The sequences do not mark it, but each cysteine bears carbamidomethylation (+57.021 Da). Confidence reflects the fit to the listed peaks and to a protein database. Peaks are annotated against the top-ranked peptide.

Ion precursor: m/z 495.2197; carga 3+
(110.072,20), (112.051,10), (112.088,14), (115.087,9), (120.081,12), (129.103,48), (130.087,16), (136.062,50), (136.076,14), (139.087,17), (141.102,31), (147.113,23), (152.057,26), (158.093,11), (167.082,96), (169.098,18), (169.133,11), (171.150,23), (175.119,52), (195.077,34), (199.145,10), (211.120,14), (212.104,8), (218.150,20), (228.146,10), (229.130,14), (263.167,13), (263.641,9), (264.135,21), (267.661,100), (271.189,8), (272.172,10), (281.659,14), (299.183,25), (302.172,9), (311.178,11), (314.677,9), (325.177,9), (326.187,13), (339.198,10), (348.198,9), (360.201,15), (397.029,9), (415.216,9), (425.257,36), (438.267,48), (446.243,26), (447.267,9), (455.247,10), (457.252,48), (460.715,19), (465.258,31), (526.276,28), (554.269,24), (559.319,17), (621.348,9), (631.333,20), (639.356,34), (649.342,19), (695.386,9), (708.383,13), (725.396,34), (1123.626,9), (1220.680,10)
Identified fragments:
112.09 immonium R-NH3
158.09 y1-NH3
175.12 y1
211.12 b2-NH3
228.15 b2
229.13 y4^2
263.64 y5-H3PO4^2
271.19 a3
281.66 b6-H3PO4^2
299.18 b3
325.18 b7-H3PO4^2
360.20 y3
457.25 y4
465.26 b5-H3PO4
526.28 y5-H3PO4
639.36 y6-H3PO4
649.34 b7-H3PO4
Candidate sequences:
#1 ARAPS(ph)PSLS(ph)PNAR | highly likely, 95%
Calculated monoisotopic mass: 1482.6382 Da
Precursor mass error: -0.6 ppm
Explained intensity: 26%
Bond coverage: 5 of 12
Measured neutral mass: 1482.637 Da

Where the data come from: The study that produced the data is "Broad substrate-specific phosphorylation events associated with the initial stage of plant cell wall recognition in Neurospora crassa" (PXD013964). Species of origin: Neurospora crassa. Recorded for this sample: strain: FGSC 2489; genotype: wild type; medium: Vogel's salts, pre-grown on 2% sucrose; treatment: D-xylose; dose: 2 mM; time: 2 minute; extract: IMAC phosphopeptide enrichment. The peptides were measured on Q Exactive.